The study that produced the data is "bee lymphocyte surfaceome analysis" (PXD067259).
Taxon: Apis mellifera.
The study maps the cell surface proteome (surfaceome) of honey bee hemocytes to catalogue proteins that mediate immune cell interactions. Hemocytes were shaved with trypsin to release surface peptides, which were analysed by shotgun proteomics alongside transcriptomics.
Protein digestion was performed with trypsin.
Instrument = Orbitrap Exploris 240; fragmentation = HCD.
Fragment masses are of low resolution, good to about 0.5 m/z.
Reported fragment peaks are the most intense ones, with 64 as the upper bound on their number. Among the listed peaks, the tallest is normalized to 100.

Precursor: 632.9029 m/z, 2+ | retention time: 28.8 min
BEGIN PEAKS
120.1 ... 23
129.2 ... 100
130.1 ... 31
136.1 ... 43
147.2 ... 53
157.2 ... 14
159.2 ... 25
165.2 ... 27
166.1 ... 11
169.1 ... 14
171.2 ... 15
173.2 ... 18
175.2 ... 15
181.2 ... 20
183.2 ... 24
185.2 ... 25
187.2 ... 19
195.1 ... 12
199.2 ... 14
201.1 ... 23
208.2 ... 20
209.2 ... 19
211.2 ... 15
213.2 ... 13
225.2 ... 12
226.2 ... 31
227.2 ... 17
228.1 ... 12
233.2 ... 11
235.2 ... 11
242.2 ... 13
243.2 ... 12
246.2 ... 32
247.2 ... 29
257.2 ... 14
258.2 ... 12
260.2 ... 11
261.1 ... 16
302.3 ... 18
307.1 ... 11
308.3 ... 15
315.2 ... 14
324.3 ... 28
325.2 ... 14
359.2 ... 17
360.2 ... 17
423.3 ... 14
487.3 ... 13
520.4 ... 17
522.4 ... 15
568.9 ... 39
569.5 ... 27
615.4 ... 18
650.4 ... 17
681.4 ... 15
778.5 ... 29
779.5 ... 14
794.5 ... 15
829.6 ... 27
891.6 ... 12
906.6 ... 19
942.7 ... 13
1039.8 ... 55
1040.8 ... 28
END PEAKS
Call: KPPLTLQQIVK (firm, 99%)
Chemical formula: C59H105N15O15 | Bond coverage: 9 of 10 | Organism: Apis mellifera | Neutral mass: 1263.791 Da
Marked peaks:
| m/z | ion |
|---|---|
| 129.2 | y1-H2O |
| 1039.8 | y9 |
| 147.2 | y1 |
| 568.9 | y10(2+) |
| 246.2 | y2 |
| 226.2 | b2 |
| 778.5 | b7 |
| 1040.8 | y9 isotope |
| 829.6 | y7 |
| 208.2 | b2-H2O |
| 906.6 | b8 |
| 615.4 | y5 |
| 359.2 | y3 |
| 520.4 | b5-NH3 or y9(2+) |
| 308.3 | y5(2+) |
| 779.5 | b7 isotope |
| 942.7 | y8 |
| 487.3 | y4 |